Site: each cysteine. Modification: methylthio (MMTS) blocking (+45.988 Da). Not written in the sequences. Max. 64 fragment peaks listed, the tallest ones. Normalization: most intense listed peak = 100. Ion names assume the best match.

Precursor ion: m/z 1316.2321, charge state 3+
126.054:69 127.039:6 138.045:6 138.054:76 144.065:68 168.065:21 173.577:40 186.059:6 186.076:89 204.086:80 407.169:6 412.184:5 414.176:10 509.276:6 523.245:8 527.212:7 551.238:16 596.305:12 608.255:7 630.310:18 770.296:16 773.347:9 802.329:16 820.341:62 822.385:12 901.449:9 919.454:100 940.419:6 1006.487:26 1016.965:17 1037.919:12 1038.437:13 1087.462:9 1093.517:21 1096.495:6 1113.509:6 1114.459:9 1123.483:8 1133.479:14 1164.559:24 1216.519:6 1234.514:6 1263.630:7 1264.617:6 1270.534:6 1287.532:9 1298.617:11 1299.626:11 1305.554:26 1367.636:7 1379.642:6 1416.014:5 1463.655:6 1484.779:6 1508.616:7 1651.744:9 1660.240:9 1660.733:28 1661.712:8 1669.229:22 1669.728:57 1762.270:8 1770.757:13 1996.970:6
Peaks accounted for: {"509.28": "y4", "596.31": "y5 +S", "919.45": "y8 +PPE", "1006.49": "y9 +S", "1093.52": "y10 +S", "1164.56": "y11 +A", "1263.63": "y12 +V", "1016.97": "y19²⁺", "414.18": "b3 +EFH", "551.24": "b4 +H", "608.26": "b5 +G", "820.34": "b7 +PD", "1133.48": "b10 +PTD", "1234.51": "b11 +T", "1305.55": "b12 +A", "1037.92": "b19²⁺", "1087.46": "b20²⁺ +V", "901.45": "y8-H2O", "802.33": "b7-H2O", "1216.52": "b11-H2O", "1287.53": "b12-H2O", "1114.46": "b21-NH3²⁺", "523.25": "a4", "138.05": "HexNAc fragment oxonium", "144.07": "HexNAc fragment oxonium", "168.07": "HexNAc-2H2O oxonium", "186.08": "HexNAc-H2O oxonium", "204.09": "HexNAc oxonium", "1669.23": "Y0²⁺", "1770.76": "Y1²⁺", "407.17": "int. HGPD", "412.18": "int. PGEQ", "527.21": "int. PGEQD", "1669.73": "Y0²⁺ iso1"}
Candidate: EFHHGPDPTDTAPGEQDQDVASSPPESSFQK with O-linked sugar of composition HexNAc3 (+609.238 Da) (unlocalised) [fairly high, 90%]
Neutral mass: 3945.674 Da

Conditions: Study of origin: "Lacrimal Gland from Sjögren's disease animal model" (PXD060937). Derived from Mus musculus. The study compares the lacrimal gland proteome of a mouse model of Sjögren's disease and aqueous-deficient dry eye with wild-type control mice. Lacrimal glands from 38-week-old male NOD-derived NOR/LtJ mice and age- and sex-matched BALB/c controls were analysed by label-free quantitative proteomics. Sample conditions: material: lacrimal gland; strain: BALB/c; health: healthy control; time: 38 weeks of age; extract: urea lysate, S-Trap tryptic digest. Protein cleavage by trypsin. Measured on Orbitrap Fusion ETD (HCD).